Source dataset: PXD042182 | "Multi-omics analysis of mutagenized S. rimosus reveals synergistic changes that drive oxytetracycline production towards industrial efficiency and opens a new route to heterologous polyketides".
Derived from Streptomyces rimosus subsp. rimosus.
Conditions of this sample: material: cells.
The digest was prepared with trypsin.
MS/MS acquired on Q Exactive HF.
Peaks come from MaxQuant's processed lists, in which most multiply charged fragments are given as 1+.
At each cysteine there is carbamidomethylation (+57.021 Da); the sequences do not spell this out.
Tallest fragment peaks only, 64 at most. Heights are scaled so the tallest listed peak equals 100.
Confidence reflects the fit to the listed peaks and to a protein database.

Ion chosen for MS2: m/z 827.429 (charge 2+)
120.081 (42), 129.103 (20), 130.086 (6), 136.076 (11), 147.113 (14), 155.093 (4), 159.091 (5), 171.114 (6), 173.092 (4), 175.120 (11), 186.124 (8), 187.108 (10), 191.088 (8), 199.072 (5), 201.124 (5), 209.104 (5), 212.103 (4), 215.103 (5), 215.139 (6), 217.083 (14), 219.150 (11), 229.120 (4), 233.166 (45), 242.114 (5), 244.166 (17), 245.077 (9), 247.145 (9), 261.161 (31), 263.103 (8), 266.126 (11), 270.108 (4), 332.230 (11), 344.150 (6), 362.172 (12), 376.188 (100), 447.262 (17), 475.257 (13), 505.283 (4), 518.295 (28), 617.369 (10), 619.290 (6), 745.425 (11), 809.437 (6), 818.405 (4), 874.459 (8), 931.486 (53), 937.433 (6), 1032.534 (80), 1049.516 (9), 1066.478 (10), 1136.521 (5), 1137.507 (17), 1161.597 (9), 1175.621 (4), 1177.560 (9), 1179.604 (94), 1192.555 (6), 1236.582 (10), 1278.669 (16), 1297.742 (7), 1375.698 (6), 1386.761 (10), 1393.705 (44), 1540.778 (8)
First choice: LFDVFTGEQVGEGKK [99%]
PTMs: none
Calculated mass: 1652.8410 Da
Share of listed intensity explained: 74%
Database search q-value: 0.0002
Source protein: Phenylalanine--tRNA ligase beta subunit (pheT, A0ABY3ZAC5)
Neutral mass: 1652.843 Da
Order taken from the database: G11-E12, G13-K14
Peak annotations:
120.081 42 immonium F
129.103 20 y1-H2O
130.086 6 y1-NH3
136.076 11 ?
147.113 14 y1
155.093 4 ?
159.091 5 ?
171.114 6 ?
173.092 4 ?
175.120 11 ?
186.124 8 internal GK
187.108 10 internal DV-CO
191.088 8 ?
199.072 5 ?
201.124 5 ?
209.104 5 ?
212.103 4 ?
215.103 5 internal DV
215.139 6 ?
217.083 14 ?
219.150 11 internal VF-CO
229.120 4 ?
233.166 45 a2
242.114 5 ?
244.166 17 ?
245.077 9 ?
247.145 9 internal VF
261.161 31 b2
263.103 8 internal FD
266.126 11 ?
270.108 4 ?
332.230 11 y3
344.150 6 ?
362.172 12 internal FDV
376.188 100 b3
447.262 17 a4
475.257 13 b4
505.283 4 ?
518.295 28 y5
617.369 10 y6
619.290 6 ?
745.425 11 y7
809.437 6 ?
818.405 4 ?
874.459 8 y8
931.486 53 y9
937.433 6 ?
1032.534 80 y10
1049.516 9 ?
1066.478 10 ?
1136.521 5 ?
1137.507 17 ?
1161.597 9 y11-H2O
1175.621 4 ?
1177.560 9 ?
1179.604 94 y11
1192.555 6 ?
1236.582 10 ?
1278.669 16 y12
1297.742 7 ?
1375.698 6 y13-H2O
1386.761 10 ?
1393.705 44 y13
1540.778 8 y14